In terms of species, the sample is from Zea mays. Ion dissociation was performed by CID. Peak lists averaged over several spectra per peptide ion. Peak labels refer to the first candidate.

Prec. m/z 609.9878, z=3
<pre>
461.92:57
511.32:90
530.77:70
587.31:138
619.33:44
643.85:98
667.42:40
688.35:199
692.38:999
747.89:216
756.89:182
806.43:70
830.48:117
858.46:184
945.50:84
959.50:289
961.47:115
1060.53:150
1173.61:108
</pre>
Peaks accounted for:
  692.38 y12^2
  747.89 y13-H2O^2
  756.89 y13^2
  1060.53 y9
  587.31 y10^2
  830.48 y7
  1173.61 y10
  643.85 y11^2
  511.32 y5
  945.50 y8
  530.77 y9^2
  806.43 y14^2
  667.42 y6
First choice: ESVEPLLDDYRPPGIK
Match probability: 0.99
Close rivals: -
PTMs: none | Elemental formula: C82H130N20O27 | Monoisotopic mass: 1826.9414 Da | Matched intensity: 73%